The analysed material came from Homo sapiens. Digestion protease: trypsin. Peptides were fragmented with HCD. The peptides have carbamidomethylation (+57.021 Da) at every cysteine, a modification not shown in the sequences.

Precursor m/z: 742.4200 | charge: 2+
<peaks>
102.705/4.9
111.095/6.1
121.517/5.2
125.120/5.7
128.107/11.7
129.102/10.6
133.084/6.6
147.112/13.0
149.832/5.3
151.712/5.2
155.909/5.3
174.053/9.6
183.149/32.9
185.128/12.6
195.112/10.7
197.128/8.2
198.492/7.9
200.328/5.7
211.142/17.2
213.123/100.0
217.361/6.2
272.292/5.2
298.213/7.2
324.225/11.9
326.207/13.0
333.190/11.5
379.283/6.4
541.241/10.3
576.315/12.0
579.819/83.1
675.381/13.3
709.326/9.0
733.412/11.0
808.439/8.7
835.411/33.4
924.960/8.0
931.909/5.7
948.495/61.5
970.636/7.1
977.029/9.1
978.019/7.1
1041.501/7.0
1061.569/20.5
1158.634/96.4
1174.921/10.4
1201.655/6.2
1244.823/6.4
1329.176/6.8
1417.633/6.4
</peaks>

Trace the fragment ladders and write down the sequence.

Charge 2+ and m/z 742.4200 put the neutral mass of the precursor at 1482.825 Da.

y series, reading in from the C-terminus, initial value water plus a proton (19.018):
y1 147.112: +128.094 = K
y2 333.190: +186.078 = W
y(n) 576.315: +243.125 = a gap, perhaps D + K, or R + S
y(n) 675.381: +99.066 = V
y(n) 835.411: +160.030 = C(+57.02)
y(n) 948.495: +113.084 = L/I
y(n) 1061.569: +113.074 = L/I
y(n) 1158.634: +97.065 = P
Final y -> MH+: 325.20 = a gap (residues unknown)

b ladder (N-terminus first), start = proton (1.007):
b(n) 213.123: +212.116 = a gap (residues unknown)
b(n) 326.207: +113.084 = L/I

Reading, N- to C-terminus: (212.116 Da)LPLLCV(243.125 Da)WK (unresolved stretches are given as masses). L is written for L/I.

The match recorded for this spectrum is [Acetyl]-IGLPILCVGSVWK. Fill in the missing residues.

212.116 = [Acetyl]-IG (calculated 212.116)
243.125 = GSV (calculated 243.122)
Peptide mass: 1482.827 Da (calculated).

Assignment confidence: confident
Identified fragments: 128.107 -> a1 | 129.102 -> y1-H2O | 147.112 -> y1 | 183.149 -> int(LP-CO) | 185.128 -> a2 | 195.112 -> b2-H2O | 211.142 -> int(LP) | 213.123 -> b2 | 298.213 -> a3 | 324.225 -> int(LPI) | 326.207 -> b3 | 333.190 -> y2 | 576.315 -> y5 | 579.819 -> y10^2+ | 675.381 -> y6 | 733.412 -> precursor-H2O^2+ | 835.411 -> y7 | 948.495 -> y8 | 1061.569 -> y9 | 1158.634 -> y10